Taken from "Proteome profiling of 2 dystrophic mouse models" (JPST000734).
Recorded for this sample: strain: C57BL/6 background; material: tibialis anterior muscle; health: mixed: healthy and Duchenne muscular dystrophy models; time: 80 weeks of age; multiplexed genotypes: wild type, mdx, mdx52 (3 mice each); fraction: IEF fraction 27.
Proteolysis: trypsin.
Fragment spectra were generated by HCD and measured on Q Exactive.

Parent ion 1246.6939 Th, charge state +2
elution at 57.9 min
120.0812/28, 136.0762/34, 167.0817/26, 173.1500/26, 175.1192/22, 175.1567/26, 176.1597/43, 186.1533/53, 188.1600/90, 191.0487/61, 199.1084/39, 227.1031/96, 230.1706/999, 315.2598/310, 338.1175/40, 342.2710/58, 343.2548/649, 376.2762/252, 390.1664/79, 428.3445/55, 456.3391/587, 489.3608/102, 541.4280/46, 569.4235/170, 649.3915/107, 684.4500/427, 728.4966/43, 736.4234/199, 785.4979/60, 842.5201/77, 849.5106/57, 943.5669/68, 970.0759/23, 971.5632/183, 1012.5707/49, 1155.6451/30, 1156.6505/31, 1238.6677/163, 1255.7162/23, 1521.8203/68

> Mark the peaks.
376.2762: y1, 489.3608: y2, 649.3915: y3, 736.4234: y4, 849.5106: y5, 1012.5707: y6, 1238.6677: y8, 1521.8203: y11, 343.2548: b1, 456.3391: b2, 569.4235: b3, 684.4500: b4, 785.4979: b5, 842.5201: b6, 971.5632: b7, 1155.6451: b9, 315.2598: a1, 428.3445: a2, 541.4280: a3, 943.5669: a7, 199.1084: int(EP-CO), 227.1031: int(EP), 390.1664: int(PEY), 136.0762: Imm-Y, 230.1706: cleaved tag, 1156.6505: b9+i

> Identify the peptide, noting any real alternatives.
(+229.16)-ILIDTGEPSVPEYISC(+57.02)LK(+229.16) - firm, 99%